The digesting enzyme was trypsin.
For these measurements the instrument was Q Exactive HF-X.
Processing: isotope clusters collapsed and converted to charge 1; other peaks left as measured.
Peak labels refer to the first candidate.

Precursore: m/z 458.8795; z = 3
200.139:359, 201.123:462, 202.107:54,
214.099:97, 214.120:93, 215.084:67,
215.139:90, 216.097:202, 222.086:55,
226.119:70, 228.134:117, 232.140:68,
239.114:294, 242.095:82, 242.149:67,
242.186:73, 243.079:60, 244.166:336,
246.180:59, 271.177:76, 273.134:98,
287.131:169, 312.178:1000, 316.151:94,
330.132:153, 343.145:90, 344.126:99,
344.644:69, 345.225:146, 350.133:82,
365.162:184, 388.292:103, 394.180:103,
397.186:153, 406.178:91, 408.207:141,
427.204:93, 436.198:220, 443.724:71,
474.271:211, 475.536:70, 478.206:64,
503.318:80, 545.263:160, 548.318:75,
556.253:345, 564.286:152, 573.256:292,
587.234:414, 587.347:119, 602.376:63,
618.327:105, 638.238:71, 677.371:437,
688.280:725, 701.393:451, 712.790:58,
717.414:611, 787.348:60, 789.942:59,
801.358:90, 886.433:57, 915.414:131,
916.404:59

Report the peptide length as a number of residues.
A total of 11 residues.

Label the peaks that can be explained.
b2-H2O (242.095), b2-NH3 (243.079), y2 (312.178), y5^2+ (344.644), y3 (427.204), b5-H2O (556.253), y4 (587.234), y5 (688.280), y6 (801.358)

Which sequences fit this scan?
{"QMNVTITC[Carbamidomethyl]DHR": "high, 99%"}

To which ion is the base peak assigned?
Ion: y2. m/z: 312.178. Corresponds to the last 2 residues (HR), charge 1+.

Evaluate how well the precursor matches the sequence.
Compared with the calculated m/z (458.8799), the error amounts to -1.0 ppm.

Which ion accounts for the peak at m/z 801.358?
Peak m/z 801.358 -> y6: the last 6 residues (ITCDHR), charge 1+.

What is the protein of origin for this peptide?
Dihydrolipoamide acetyltransferase component of pyruvate dehydrogenase complex (L3556_11780, A0ABT6F170, Candidatus Synechococcus), residues 389 to 399.